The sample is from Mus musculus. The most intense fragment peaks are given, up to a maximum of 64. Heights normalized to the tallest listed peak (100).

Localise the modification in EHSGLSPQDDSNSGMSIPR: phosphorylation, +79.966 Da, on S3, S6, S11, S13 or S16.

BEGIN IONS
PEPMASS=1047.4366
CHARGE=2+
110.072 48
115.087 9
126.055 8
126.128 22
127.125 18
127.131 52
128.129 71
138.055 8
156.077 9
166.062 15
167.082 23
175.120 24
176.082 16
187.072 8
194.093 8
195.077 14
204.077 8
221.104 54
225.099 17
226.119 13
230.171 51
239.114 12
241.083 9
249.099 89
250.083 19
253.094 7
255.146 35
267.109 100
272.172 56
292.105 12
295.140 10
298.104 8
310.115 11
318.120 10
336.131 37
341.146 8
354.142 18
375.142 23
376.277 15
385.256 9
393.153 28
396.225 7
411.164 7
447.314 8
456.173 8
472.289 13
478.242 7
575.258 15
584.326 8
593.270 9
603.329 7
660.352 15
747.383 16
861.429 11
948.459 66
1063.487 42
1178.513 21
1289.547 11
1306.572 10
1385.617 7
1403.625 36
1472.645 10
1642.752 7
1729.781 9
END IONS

The site of modification is S6; the peptide is EHSGLS[Phospho]PQDDSNSGMSIPR. The evidence from b3 at 354.142 and b4 at 411.164 fits S6 and not S3. Evidence: y9 at 948.459, y10 at 1063.487 and y13 at 1403.625. Fits S6. Does not fit S11. On the basis of y9 at 948.459, y10 at 1063.487 and y13 at 1403.625, the site that fits is S6, not S13.

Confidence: high, 99%
Assigned peaks: 175.120 y1, 272.172 y2, 385.256 y3, 472.289 y4, 603.329 y5, 660.352 y6, 747.383 y7, 861.429 y8, 948.459 y9, 1063.487 y10, 1178.513 y11, 1306.572 y12, 1403.625 y13, 267.109 b2, 354.142 b3, 411.164 b4, 255.146 y2-NH3, 1289.547 y12-NH3, 1385.617 y13-H2O, 1472.645 y14-H3PO4, 1642.752 y16-H3PO4, 1729.781 y17-H3PO4, 249.099 b2-H2O, 336.131 b3-H2O, 393.153 b4-H2O, 593.270 b6-H3PO4, 239.114 a2, 225.099 int HS, 226.119 int PQ, 341.146 int PQD, 456.173 int PQDD, 110.072 imm H